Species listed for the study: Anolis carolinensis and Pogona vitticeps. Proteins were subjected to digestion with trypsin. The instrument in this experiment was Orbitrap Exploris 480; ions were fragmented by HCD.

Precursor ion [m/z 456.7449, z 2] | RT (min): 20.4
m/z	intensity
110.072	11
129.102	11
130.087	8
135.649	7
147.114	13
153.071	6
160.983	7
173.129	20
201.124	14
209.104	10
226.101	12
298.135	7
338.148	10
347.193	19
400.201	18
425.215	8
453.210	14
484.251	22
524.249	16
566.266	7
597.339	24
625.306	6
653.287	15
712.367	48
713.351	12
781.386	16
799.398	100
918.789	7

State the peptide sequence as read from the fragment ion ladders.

Precursor m/z = 456.7449, charge = 2+, neutral mass = 911.475 Da.

Stepping through the y ions from the C-terminus, beginning from water plus a proton (19.018):
y1 147.114: +128.096 = K
y3 347.193: +200.079 = possibly A + E (order not shown)
y4 484.251: +137.058 = H
y5 597.339: +113.088 = L/I
y6 712.367: +115.028 = D
y7 799.398: +87.031 = S
From the last y ion up to MH+: 113.08 = L/I

These singly charged ions give only part of the sequence: LSDLH[200.079]K. Each L may be isoleucine.

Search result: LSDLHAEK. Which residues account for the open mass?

AE accounts for the 200.079 gap (calc. 200.080).
The whole peptide comes to 911.471 Da, against 911.475 measured.

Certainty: 0.99
Marked peaks: immonium H (110.072) | y_1-H2O (129.102) | y_1-NH3 (130.087) | y_1 (147.114) | a_2 (173.129) | b_2 (201.124) | internal HA (209.104) | b_3-H2O (298.135) | internal HAE (338.148) | y_3 (347.193) | y_7++ (400.201) | internal SDLH (453.210) | y_4 (484.251) | y_5 (597.339) | y_6 (712.367) | y_7-H2O (781.386) | y_7 (799.398)